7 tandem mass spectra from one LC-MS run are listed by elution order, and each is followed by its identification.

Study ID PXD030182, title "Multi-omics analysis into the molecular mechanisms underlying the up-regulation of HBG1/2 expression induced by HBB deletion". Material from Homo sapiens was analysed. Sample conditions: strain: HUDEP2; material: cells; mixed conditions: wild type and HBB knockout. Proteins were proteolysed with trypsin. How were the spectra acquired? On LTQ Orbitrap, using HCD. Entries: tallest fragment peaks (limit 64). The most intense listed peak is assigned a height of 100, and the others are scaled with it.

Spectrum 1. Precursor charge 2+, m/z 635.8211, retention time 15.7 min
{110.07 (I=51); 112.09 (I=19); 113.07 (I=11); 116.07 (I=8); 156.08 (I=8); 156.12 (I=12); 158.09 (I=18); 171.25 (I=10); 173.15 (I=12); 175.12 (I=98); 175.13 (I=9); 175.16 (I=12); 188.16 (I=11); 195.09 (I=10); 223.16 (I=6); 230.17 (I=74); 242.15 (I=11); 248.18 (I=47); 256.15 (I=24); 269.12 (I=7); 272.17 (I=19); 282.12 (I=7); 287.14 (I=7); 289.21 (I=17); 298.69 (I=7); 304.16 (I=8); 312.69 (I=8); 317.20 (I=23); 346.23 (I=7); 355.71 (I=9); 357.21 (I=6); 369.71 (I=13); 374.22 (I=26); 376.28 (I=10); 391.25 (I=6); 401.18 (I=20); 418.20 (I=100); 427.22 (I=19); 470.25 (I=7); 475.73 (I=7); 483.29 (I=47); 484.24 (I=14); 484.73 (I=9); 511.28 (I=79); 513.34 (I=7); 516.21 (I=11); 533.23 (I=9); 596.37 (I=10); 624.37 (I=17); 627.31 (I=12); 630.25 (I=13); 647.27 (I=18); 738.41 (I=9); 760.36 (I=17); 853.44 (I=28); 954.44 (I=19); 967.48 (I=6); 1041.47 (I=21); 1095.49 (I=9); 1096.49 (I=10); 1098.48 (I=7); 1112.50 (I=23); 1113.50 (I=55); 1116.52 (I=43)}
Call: [+229.1629]-SGHLNDNER
Confidence in the match: confident, 99%
Order not shown by the fragments: none
What each peak is:
immonium H: 110.07
immonium R-NH3: 112.09
y1-NH3: 158.09
y1: 175.12
int GH: 195.09
whole tag: 230.17
y2-NH3: 287.14
a1: 289.21
y2: 304.16
b4^2: 312.69
b1: 317.20
a2: 346.23
b5^2: 369.71
b2: 374.22
y3-NH3: 401.18
y3: 418.20
b6^2: 427.22
b7-NH3^2: 475.73
a3: 483.29
b7^2: 484.24
b3: 511.28
y4-NH3: 516.21
y4: 533.23
a4: 596.37
b4: 624.37
parent-NH3^2: 627.31
y5-NH3: 630.25
y5: 647.27
b5: 738.41
y6: 760.36
b6: 853.44
y8: 954.44
b7: 967.48

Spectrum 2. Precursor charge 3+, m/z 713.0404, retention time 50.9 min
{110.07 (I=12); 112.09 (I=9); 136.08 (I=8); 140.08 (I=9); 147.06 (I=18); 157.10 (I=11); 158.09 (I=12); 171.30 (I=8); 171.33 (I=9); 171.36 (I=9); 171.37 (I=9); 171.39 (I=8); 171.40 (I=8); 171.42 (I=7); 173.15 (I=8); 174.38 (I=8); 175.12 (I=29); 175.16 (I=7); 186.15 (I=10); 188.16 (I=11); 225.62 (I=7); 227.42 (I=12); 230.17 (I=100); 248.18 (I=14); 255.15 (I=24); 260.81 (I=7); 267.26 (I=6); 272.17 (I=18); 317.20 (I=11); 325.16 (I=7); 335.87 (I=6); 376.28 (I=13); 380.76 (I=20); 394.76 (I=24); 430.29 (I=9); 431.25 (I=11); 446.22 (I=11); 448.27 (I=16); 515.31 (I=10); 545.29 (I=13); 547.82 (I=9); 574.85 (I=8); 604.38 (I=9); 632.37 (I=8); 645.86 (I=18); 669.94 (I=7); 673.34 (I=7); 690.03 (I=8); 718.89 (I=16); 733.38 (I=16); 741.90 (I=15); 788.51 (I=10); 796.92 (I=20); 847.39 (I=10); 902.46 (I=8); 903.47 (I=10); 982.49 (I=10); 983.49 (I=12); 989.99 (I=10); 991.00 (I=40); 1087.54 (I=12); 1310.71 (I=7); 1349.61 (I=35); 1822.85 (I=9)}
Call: [+229.1629]-SNK[+229.1629]PGSFNC[+71.0371]QVC[+71.0371]PR
Confidence in the match: probable, 90%
What each peak is:
immonium R-NH3: 112.09
y1-NH3: 158.09
y1: 175.12
whole tag: 230.17
y2-NH3: 255.15
y2: 272.17
b1: 317.20
b3^2: 394.76
b2: 431.25
y3: 446.22
b6^2: 515.31
y4: 545.29
b8^2: 645.86
y5: 673.34
b3: 788.51
b10^2: 796.92
y6: 847.39
y11: 1349.61

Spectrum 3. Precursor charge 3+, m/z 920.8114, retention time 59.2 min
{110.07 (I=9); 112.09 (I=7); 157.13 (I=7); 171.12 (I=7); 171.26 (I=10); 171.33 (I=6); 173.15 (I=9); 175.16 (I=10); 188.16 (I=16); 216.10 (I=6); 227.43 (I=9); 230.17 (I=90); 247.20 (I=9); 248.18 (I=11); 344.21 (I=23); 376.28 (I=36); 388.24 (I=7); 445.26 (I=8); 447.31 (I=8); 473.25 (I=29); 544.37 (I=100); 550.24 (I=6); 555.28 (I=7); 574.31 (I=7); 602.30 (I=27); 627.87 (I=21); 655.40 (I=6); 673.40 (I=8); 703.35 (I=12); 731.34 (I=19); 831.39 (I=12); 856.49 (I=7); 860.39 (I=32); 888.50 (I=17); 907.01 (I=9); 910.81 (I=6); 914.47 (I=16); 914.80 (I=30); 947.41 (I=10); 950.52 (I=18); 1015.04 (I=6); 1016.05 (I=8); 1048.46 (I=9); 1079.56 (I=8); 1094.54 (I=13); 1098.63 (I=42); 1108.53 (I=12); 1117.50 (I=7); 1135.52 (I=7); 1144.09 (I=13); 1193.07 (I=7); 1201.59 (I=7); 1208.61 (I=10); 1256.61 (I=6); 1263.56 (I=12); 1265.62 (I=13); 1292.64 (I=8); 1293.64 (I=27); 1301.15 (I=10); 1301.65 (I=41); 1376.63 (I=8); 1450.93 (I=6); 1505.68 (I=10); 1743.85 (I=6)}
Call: [+229.1629]-NEEEESTSQIERPLSQEPAK[+229.1629] as its M+1 isotope
Confidence in the match: confident, 99%
Order not shown by the fragments: S8-Q9, P13-L14, S15-Q16
What each peak is:
immonium R-NH3: 112.09
int SQ: 216.10
whole tag: 230.17
b1: 344.21
y1: 376.28
a2: 445.26
y2: 447.31
b2: 473.25
y3: 544.37
int PLSQE: 555.28
a3: 574.31
b3: 602.30
y9^2: 627.87
y4-H2O: 655.40
y4: 673.40
a4: 703.35
b4: 731.34
b12^2: 831.39
y13^2: 856.49
b5: 860.39
y6: 888.50
y14^2: 907.01
parent-H2O^3: 914.47
parent-NH3^3: 914.80
b6: 947.41
y15^2: 950.52
y16^2: 1015.04
b7: 1048.46
y17^2: 1079.56
y8: 1098.63
b17^2: 1108.53
b8-H2O: 1117.50
y18^2: 1144.09
y19^2: 1208.61
b9: 1263.56
b10: 1376.63
b11: 1505.68

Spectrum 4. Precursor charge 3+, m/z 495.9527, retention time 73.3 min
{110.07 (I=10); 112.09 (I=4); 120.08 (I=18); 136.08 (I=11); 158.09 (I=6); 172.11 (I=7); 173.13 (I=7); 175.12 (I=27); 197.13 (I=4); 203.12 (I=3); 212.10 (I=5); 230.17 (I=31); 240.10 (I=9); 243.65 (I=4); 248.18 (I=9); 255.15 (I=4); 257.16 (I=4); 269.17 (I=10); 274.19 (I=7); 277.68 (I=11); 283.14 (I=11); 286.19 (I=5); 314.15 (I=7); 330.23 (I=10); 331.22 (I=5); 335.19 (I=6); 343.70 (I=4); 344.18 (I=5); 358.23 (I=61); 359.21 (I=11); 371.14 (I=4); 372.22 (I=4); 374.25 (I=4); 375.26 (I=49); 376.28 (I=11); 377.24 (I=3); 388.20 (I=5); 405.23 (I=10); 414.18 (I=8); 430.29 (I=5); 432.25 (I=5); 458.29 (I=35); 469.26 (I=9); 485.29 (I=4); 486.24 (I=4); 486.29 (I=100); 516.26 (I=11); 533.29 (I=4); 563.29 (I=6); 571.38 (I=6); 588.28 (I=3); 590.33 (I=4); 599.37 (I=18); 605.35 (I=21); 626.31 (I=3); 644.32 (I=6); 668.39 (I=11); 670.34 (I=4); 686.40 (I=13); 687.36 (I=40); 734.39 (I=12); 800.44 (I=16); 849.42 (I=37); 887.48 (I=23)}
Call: [+229.1629]-QQISLAT[-18.0106]QMVR
Confidence in the match: probable, 90%
Order not shown by the fragments: A6-T7
What each peak is:
immonium R-NH3: 112.09
y1-NH3: 158.09
y1: 175.12
int T[-18.0106]Q: 212.10
whole tag: 230.17
y2-NH3: 257.16
y2: 274.19
int AT[-18.0106]Q: 283.14
a1: 330.23
y6^2: 344.18
b1: 358.23
y3-NH3: 388.20
y3: 405.23
int AT[-18.0106]QM: 414.18
b2-NH3: 469.26
b2: 486.29
y4-NH3: 516.26
y4: 533.29
a3: 571.38
b3: 599.37
b4-H2O: 668.39
y6-NH3: 670.34
b4: 686.40
y6: 687.36
y7: 800.44
y8: 887.48

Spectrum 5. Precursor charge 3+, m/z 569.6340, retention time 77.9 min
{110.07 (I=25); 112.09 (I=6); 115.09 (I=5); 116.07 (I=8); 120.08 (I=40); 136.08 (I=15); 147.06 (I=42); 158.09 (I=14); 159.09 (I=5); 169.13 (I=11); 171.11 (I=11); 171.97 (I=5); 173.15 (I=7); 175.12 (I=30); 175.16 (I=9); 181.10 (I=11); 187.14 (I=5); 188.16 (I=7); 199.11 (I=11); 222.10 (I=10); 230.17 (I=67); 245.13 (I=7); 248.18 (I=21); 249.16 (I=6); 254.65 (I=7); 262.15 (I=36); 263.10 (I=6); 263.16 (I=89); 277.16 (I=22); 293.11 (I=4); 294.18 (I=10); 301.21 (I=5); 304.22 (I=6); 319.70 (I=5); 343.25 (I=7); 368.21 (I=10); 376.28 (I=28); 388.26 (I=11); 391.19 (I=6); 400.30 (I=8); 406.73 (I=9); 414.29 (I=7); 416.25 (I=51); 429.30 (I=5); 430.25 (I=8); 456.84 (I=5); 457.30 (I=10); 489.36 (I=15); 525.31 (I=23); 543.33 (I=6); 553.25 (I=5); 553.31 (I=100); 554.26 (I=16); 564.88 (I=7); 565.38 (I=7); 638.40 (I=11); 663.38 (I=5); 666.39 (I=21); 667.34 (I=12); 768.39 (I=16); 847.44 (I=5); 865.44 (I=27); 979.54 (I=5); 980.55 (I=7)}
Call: [+229.1629]-WHLC[+71.0371]PTLYESR as its M+2 isotope
Confidence in the match: probable, 90%
What each peak is:
immonium H: 110.07
immonium R-NH3: 112.09
immonium Y: 136.08
y1-NH3: 158.09
immonium W: 159.09
int PT-CO: 171.11
y1: 175.12
int PT-H2O: 181.10
int PT: 199.11
whole tag: 230.17
y2-NH3: 245.13
y2: 262.15
b2^2: 277.16
int YE: 293.11
a1: 388.26
y3: 391.19
b1: 416.25
a2: 525.31
b2: 553.31
y4: 554.26
a3: 638.40
b3: 666.39
y5: 667.34
y6: 768.39
y7-H2O: 847.44
y7: 865.44

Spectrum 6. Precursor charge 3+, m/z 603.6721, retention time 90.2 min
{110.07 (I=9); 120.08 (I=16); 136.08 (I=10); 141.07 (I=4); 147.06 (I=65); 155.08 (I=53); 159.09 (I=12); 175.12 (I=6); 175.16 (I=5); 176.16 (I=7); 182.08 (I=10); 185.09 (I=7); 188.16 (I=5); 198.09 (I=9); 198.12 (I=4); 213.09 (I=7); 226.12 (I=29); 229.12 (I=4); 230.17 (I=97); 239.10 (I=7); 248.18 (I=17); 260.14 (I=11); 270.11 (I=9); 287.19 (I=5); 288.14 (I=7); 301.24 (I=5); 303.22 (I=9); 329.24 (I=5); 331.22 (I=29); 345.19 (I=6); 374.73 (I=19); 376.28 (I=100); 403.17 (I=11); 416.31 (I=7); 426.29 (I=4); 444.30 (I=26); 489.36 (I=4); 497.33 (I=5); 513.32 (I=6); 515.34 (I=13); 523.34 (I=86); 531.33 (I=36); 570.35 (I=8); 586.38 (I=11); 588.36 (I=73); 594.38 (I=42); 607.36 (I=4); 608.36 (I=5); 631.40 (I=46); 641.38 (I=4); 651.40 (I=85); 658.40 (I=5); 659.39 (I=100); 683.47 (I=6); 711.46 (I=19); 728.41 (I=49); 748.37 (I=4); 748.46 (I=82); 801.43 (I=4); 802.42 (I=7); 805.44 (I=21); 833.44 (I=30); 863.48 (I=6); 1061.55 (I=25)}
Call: [+229.1629]-TLSGAC[+71.0371]LDPGAFK[+229.1629]
Confidence in the match: probable, 90%
What each peak is:
immonium F: 120.08
int PG: 155.08
int DP-CO: 185.09
int DP: 213.09
int PGA: 226.12
int LD: 229.12
whole tag: 230.17
int C[+71.0371]L-CO: 260.14
int DPG: 270.11
int C[+71.0371]L: 288.14
a1: 303.22
b1: 331.22
y5^2: 374.73
y1: 376.28
int C[+71.0371]LD: 403.17
a2: 416.31
b2-H2O: 426.29
b2: 444.30
b3-H2O: 513.32
y2: 523.34
b3: 531.33
b4-H2O: 570.35
b4: 588.36
y3: 594.38
a5: 631.40
b5-H2O: 641.38
y4: 651.40
b5: 659.39
y5: 748.46
a6: 805.44
b6: 833.44
y6: 863.48
b8: 1061.55

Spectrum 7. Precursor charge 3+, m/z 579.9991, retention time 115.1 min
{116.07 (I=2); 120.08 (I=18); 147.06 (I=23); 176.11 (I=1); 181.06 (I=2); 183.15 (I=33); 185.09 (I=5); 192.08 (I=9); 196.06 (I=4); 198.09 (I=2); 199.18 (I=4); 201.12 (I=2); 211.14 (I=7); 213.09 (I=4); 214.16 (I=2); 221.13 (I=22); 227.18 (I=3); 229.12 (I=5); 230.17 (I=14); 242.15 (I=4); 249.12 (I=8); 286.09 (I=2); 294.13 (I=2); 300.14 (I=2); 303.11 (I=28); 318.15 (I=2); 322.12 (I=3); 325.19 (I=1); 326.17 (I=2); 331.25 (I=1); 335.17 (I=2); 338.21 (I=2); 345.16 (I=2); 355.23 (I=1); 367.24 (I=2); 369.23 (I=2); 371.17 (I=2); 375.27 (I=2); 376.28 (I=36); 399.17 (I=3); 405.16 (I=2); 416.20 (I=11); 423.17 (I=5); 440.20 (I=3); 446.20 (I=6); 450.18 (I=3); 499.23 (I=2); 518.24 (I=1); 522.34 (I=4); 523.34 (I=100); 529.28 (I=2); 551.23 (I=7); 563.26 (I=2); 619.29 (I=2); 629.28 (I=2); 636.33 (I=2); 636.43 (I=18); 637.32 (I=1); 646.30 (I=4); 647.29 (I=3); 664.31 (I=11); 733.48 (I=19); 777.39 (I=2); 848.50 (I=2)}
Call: TFC[+71.0371]QLILDPIFK[+229.1629]
Confidence in the match: probable, 90%
What each peak is:
immonium F: 120.08
int PI-CO: 183.15
int DP-CO: 185.09
int LI-CO: 199.18
int LD-CO: 201.12
int PI: 211.14
int DP: 213.09
int QL-CO: 214.16
a2: 221.13
int LI: 227.18
int LD: 229.12
whole tag: 230.17
int QL: 242.15
b2: 249.12
int FC[+71.0371]-CO: 294.13
int C[+71.0371]Q: 303.11
int FC[+71.0371]: 322.12
int LDP: 326.17
int QLI: 355.23
y4^2: 367.24
y1: 376.28
b3-H2O: 405.16
int C[+71.0371]QL: 416.20
b3: 423.17
int FC[+71.0371]Q: 450.18
y2: 523.34
int C[+71.0371]QLI: 529.28
b4: 551.23
int FC[+71.0371]QL: 563.26
y3: 636.43
b5-H2O: 646.30
b5-NH3: 647.29
b5: 664.31
y4: 733.48
b6: 777.39
y5: 848.50